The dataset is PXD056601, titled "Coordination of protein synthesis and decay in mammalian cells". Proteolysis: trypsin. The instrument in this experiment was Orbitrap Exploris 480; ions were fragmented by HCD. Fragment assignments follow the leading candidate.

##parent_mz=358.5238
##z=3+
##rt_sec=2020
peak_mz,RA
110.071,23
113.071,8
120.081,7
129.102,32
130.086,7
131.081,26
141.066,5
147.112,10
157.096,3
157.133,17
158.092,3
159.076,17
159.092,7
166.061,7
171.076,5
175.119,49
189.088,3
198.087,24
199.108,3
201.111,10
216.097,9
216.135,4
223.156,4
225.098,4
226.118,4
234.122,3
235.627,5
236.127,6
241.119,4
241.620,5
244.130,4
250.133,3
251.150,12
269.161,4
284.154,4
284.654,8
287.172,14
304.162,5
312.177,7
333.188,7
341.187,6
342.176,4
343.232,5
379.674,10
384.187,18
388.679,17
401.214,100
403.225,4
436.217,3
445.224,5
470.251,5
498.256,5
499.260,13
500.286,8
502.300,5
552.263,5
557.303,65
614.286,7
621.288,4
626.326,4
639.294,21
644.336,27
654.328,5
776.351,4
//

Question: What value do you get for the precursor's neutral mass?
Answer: In daltons, 1072.550, from (m/z − 1.00728) × 3.

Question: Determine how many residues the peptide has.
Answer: Number of residues: 11.

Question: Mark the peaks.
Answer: 129.102 [y1-H2O] | 110.071 [imm. H] | 639.294 [y7] | 388.679 [y8^2] | 157.133 [a2] | 147.112 [y1] | 379.674 [y8-H2O^2] | 130.086 [y1-NH3] | 552.263 [y6] | 445.224 [y9^2] | 776.351 [y8] | 216.135 [y2-H2O] | 621.288 [y7-H2O] | 436.217 [y9-H2O^2]

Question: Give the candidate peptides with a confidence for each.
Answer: ALLHSGSSSSK (0.99)

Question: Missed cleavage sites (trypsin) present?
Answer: No missed cleavages.